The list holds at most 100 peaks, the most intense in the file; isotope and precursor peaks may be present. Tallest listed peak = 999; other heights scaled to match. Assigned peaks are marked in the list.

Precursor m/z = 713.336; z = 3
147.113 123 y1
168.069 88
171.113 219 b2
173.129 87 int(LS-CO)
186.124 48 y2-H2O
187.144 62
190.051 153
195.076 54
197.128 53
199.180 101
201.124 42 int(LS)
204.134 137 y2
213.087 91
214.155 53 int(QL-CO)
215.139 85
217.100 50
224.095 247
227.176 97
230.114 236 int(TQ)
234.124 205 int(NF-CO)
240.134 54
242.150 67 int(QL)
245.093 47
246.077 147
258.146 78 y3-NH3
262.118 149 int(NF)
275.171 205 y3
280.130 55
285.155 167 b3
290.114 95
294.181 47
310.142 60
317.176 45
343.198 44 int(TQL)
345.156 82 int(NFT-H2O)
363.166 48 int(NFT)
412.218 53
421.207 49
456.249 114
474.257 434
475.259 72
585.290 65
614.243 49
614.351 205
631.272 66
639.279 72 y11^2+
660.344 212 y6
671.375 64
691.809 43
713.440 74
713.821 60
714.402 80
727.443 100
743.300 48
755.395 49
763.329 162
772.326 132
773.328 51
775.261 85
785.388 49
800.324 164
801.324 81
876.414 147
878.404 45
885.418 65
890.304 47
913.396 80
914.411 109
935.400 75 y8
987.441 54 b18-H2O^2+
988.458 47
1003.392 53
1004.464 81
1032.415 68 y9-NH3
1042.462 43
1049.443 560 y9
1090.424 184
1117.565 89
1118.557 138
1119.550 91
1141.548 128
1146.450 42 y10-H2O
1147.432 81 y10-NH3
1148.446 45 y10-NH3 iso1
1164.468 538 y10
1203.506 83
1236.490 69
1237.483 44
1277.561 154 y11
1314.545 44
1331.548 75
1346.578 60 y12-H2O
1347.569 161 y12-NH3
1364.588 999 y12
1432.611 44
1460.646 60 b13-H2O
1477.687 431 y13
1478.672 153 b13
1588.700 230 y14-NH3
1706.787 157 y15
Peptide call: GINFTQLSIDNC[+57.0215]DRNDAGK (prob. 0.99)
PTMs: carbamidomethylation on C12; Monoisotopic mass: 2136.9858 Da; Bonds covered: 13 of 18; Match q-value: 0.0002; From protein: Titin (Ttn, A2ASS6); Location: 25863-25881; Taxon: Mus musculus; Observed mass: 2136.986 Da; Order not shown by the fragments: G1-I2, T5-Q6, C12-D13, R14-D16

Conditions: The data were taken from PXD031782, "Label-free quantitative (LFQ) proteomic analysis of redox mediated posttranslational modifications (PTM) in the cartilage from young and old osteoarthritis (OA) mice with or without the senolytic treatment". The sample was sourced from Mus musculus. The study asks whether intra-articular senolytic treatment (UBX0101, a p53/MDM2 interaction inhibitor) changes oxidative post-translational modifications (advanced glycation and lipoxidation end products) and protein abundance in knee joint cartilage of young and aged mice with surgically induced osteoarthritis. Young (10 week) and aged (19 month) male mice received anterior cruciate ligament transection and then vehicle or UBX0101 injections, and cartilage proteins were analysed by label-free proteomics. Cleavage enzyme: trypsin. The mass spectrometer was Q Exactive HF.